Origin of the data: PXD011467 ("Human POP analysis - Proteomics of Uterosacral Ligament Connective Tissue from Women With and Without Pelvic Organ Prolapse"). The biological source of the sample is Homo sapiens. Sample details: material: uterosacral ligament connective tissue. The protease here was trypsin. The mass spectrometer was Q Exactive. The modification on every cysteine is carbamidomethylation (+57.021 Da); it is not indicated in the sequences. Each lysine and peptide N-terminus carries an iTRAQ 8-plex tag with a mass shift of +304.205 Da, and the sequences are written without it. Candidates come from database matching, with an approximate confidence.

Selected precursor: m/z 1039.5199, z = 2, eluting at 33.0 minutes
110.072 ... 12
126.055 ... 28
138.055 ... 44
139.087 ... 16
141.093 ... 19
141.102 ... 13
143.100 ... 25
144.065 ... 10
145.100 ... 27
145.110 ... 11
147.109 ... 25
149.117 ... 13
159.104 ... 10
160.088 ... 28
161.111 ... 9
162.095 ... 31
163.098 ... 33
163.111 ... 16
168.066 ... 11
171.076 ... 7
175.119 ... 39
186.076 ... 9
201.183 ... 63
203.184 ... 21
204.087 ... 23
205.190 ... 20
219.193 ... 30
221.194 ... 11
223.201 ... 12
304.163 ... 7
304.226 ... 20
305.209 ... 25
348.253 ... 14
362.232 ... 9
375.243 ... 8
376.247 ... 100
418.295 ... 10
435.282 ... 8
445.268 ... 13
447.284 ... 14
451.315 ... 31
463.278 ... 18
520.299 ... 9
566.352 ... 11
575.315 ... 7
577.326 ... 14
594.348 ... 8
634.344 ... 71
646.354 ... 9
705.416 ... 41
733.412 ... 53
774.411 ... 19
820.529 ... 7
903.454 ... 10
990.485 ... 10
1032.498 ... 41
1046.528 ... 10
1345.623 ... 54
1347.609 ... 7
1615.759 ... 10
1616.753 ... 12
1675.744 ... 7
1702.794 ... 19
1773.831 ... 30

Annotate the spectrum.
  175.119 y1 +R
  304.163 y2 +E
  575.315 y5 +TGL
  646.354 y6 +A
  774.411 y7 +Q
  903.454 y8 +E
  1032.498 y9 +E
  1345.623 y12 +PTD
  1615.759 y16
  1702.794 y17 +S
  376.247 b1 +A
  463.278 b2 +S
  520.299 b3 +G
  577.326 b4 +G
  634.344 b5 +G
  733.412 b6 +V
  445.268 b2-H2O
  348.253 a1
  435.282 a2
  705.416 a6
  1616.753 y16 13C

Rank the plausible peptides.
ASGGGVPTDEEQATGLER 99%